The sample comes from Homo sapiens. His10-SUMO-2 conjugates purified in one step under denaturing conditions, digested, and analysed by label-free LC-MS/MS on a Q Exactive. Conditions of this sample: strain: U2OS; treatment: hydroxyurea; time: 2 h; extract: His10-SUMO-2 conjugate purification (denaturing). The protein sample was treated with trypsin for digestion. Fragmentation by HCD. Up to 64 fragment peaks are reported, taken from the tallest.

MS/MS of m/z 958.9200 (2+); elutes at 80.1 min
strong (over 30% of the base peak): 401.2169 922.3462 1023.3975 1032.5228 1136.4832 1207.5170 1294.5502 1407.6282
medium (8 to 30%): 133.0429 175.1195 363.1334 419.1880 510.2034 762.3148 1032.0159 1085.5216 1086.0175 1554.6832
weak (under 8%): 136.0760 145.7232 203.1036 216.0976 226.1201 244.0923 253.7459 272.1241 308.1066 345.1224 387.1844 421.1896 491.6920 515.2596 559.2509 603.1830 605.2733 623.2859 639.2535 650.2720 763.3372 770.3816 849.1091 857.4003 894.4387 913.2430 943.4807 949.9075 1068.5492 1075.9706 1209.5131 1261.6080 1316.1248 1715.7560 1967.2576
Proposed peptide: TTC(cam)FLSALTC(cam)SC(cam)NPER (very strong, 99%)
Formula: C77H125N23O28S3
Share of listed intensity explained: 70%
From protein: Lysine-specific demethylase 5A (KDM5A, P29375)
Protein's organism: Homo sapiens
Neutral mass: 1915.825 Da
Order taken from the database: S11-C12, P14-E15
Fragment ions:
1294.5502	y11
1023.3975	y8
1136.4832	y9
1207.5170	y10
922.3462	y7
1407.6282	y12
401.2169	y3
762.3148	y6
133.0429	imm. C(cam)
510.2034	b4
1554.6832	y13
363.1334	b3
175.1195	y1
605.2733	b5-18
763.3372	b7-18
949.9075	precursor-18(2+)
421.1896	int C(cam)FL
308.1066	int C(cam)F
515.2596	y4
203.1036	b2
623.2859	b5
894.4387	b8
345.1224	b3-18
639.2535	y11-17(2+)